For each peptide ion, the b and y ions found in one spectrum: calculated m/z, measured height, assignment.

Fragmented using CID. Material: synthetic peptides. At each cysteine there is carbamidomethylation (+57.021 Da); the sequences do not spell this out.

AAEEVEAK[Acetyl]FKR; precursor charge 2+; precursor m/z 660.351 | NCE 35
272.124|50 (b3+), 303.214|60 (y2+), 346.216|20 (y5++)
401.167|170 (b4+), 410.737|70 (y6++), 450.282|230 (y3+)
460.272|120 (y7++), 500.235|80 (b5+), 524.793|250 (y8++)
589.314|519 (y9++), 620.388|260 (y4+), 624.833|260 (y10++)
629.278|100 (b6+), 691.425|559 (y5+), 700.315|40 (b7+)
820.468|999 (y6+), 870.420|80 (b8+), 919.536|490 (y7+)
1017.489|70 (b9+), 1048.579|170 (y8+), 1145.584|20 (b10+)
1177.621|70 (y9+)

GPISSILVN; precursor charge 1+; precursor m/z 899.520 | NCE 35
355.198|60 (b4+), 442.230|10 (b5+), 458.297|20 (y4+)
545.329|20 (y5+), 555.314|140 (b6+), 632.361|160 (y6+)
668.398|280 (b7+), 767.466|999 (b8+)

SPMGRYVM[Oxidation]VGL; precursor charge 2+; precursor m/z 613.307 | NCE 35
189.123|30 (y2+), 288.192|130 (y3+), 396.197|20 (b7++)
427.234|40 (y7++), 435.227|190 (y4+), 455.744|130 (y8++)
469.715|559 (b8++), 519.249|999 (b9++), 521.265|120 (y9++)
529.255|80 (b5+), 534.296|90 (y5+), 547.760|859 (b10++)
569.791|110 (y10++), 692.318|60 (b6+), 697.359|20 (y6+)
791.387|380 (b7+), 853.460|40 (y7+), 910.482|130 (y8+)
938.422|470 (b8+), 1037.491|100 (b9+), 1041.522|50 (y9+)
1094.512|50 (b10+)

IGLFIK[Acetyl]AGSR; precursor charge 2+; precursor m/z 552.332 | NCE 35
171.113|10 (b2+), 175.119|20 (y1+), 262.151|40 (y2+)
280.661|10 (y5++), 284.197|100 (b3+), 319.172|140 (y3+)
337.203|30 (y6++), 390.210|250 (y4+), 393.250|20 (b7++)
410.737|130 (y7++), 421.760|10 (b8++), 431.265|410 (b4+)
465.276|40 (b9++), 467.279|370 (y8++), 495.790|170 (y9++)
544.349|579 (b5+), 560.315|999 (y5+), 673.399|529 (y6+)
714.455|140 (b6+), 785.492|100 (b7+), 820.468|260 (y7+)
842.513|30 (b8+), 929.545|20 (b9+), 933.552|30 (y8+)
990.573|40 (y9+)

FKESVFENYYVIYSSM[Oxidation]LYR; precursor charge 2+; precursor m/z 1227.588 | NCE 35
405.213|50 (b3+), 451.266|30 (y3+), 492.245|30 (b4+)
574.294|50 (y9++), 591.314|220 (b5+), 598.302|40 (y4+)
655.826|20 (y10++), 685.334|80 (y5+), 703.835|20 (b11++)
738.382|140 (b6+), 772.366|509 (y6+), 841.909|20 (b13++)
858.901|10 (y13++), 867.425|280 (b7+), 928.941|30 (b15++)
935.429|999 (y7+), 981.468|180 (b8+), 1002.458|40 (b16++)
1025.485|10 (y16++), 1048.513|989 (y8+), 1059.000|40 (b17++)
1140.532|40 (b18++), 1144.531|380 (b9+), 1147.582|529 (y9+)
1154.054|60 (y18++), 1307.594|230 (b10+), 1310.645|559 (y10+)
1406.663|500 (b11+), 1473.708|190 (y11+), 1519.747|480 (b12+)
1587.751|270 (y12+), 1682.810|140 (b13+), 1716.794|190 (y13+)
1769.842|50 (b14+), 1856.874|20 (b15+), 1863.862|260 (y14+)
1962.931|30 (y15+)

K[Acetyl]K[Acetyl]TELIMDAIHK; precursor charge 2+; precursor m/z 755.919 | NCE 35
284.172|170 (y2+), 341.218|330 (b2+), 397.256|100 (y3+)
399.242|30 (b6++), 414.226|30 (y7++), 442.266|190 (b3+)
464.762|20 (b7++), 468.293|250 (y4+), 470.768|20 (y8++)
522.276|90 (b8++), 535.289|30 (y9++), 557.794|40 (b9++)
571.309|120 (b4+), 583.320|210 (y5+), 585.813|90 (y10++)
614.336|30 (b10++), 670.866|150 (y11++), 682.866|270 (b11++)
684.393|220 (b5+), 714.360|629 (y6+), 797.477|160 (b6+)
827.444|400 (y7+), 928.517|130 (b7+), 940.528|290 (y8+)
1043.544|190 (b8+), 1069.571|250 (y9+), 1114.581|110 (b9+)
1170.619|999 (y10+), 1227.665|170 (b10+), 1340.724|10 (y11+)
1364.724|120 (b11+)

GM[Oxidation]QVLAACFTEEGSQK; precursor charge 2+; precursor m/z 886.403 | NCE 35
333.123|77 (b3+), 362.203|38 (y3+), 419.225|141 (y4+)
432.191|179 (b4+), 543.232|13 (y9++), 545.275|166 (b5+)
548.267|128 (y5+), 616.312|269 (b6+), 670.811|77 (y12++)
677.310|192 (y6+), 687.349|359 (b7+), 778.358|218 (y7+)
784.375|192 (y14++), 847.380|154 (b8+), 925.426|269 (y8+)
994.448|102 (b9+), 1085.457|781 (y9+), 1095.496|115 (b10+)
1156.494|922 (y10+), 1224.539|102 (b11+), 1227.531|999 (y11+)
1340.615|589 (y12+), 1353.581|128 (b12+), 1410.603|51 (b13+)
1439.683|102 (y13+), 1497.635|38 (b14+), 1567.742|13 (y14+)
1625.693|51 (b15+)

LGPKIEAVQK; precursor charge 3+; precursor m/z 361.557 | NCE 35
147.113|20 (y1+), 171.113|190 (b2+), 187.624|10 (y3++)
223.142|20 (y4++), 275.171|20 (y2+), 319.697|70 (b6++)
344.205|40 (y6++), 355.216|40 (b7++), 374.240|50 (y3+)
396.261|20 (b4+), 445.277|100 (y4+), 456.779|999 (y8++)
468.779|30 (b9++), 485.290|649 (y9++), 509.345|20 (b5+)
574.320|20 (y5+), 638.387|20 (b6+), 687.404|20 (y6+)
709.424|20 (b7+)

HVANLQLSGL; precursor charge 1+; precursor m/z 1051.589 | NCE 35
389.239|20 (y4+), 422.215|60 (b4+), 517.298|50 (y5+)
535.299|310 (b5+), 630.382|20 (y6+), 663.357|579 (b6+)
744.425|40 (y7+), 776.441|999 (b7+), 815.462|140 (y8+)
863.473|789 (b8+), 914.531|30 (y9+), 920.495|370 (b9+)

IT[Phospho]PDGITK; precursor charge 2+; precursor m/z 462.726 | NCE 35
147.113|10 (y1+), 248.160|20 (y2+), 267.150|20 (y5++)
295.105|360 (b2+), 315.676|40 (y6++), 392.158|30 (b3+)
406.184|10 (y7++), 418.266|60 (y4+), 507.185|10 (b4+)
533.293|10 (y5+), 630.346|999 (y6+), 811.360|60 (y7+)

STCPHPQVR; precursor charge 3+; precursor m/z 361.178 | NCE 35
175.119|80 (y1+), 189.087|130 (b2+), 250.153|140 (y4++)
274.187|10 (y2+), 292.118|10 (b5++), 318.682|260 (y5++)
340.645|40 (b6++), 349.118|130 (b3+), 367.209|70 (y6++)
402.246|10 (y3+), 404.674|10 (b7++), 447.224|999 (y7++)
454.208|30 (b8++), 497.748|120 (y8++), 499.299|120 (y4+)
583.229|20 (b5+), 636.358|20 (y5+)